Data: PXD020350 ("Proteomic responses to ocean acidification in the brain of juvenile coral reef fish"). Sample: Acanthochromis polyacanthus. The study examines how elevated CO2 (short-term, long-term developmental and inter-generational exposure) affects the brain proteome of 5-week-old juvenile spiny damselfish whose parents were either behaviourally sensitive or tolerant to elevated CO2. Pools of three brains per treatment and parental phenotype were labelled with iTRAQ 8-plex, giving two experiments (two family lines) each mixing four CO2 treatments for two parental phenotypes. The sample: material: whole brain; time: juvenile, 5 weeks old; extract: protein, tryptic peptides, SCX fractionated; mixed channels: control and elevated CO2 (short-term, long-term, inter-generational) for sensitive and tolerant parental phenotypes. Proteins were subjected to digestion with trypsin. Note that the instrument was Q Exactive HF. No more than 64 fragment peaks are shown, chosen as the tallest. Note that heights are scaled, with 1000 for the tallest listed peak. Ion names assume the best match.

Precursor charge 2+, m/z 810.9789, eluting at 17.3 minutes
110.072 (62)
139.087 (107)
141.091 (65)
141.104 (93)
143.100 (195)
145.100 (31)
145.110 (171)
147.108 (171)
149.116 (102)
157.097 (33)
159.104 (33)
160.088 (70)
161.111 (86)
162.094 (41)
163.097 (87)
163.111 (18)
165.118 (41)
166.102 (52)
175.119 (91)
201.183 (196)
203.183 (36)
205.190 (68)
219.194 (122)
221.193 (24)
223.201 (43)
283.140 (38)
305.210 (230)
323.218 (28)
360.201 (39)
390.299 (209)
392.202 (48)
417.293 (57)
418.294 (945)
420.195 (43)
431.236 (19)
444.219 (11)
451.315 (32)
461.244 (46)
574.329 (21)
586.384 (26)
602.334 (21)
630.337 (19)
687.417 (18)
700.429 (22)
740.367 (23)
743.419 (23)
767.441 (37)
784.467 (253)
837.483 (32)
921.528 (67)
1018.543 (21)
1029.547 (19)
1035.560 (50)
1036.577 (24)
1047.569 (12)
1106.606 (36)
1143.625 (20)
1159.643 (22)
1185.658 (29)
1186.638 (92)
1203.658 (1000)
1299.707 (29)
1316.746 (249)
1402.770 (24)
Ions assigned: 175.12 y1; 360.20 y3; 461.24 y4; 574.33 y5; 687.42 y6; 784.47 y7; 921.53 y8; 1035.56 y9; 1106.61 y10; 1203.66 y11; 602.33 y11++; 418.29 b1; 586.38 b3; 700.43 b4; 837.48 b5; 444.22 y4-NH3; 767.44 y7-NH3; 1018.54 y9-NH3; 1185.66 y11-H2O; 1186.64 y11-NH3; 390.30 a1; 283.14 int. PAN; 420.20 int. PANH; 630.34 int. PANHPL; 110.07 imm H; 305.21 tag ion
Rank 1: [iTRAQ8plex]-LPANHPLLTGQR
Chance of being right: 0.99
Theoretical neutral mass: 1619.9414 Da
Error: +1.1 ppm
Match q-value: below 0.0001
Observed mass: 1619.943 Da
Stretches of unproven order: G10-Q11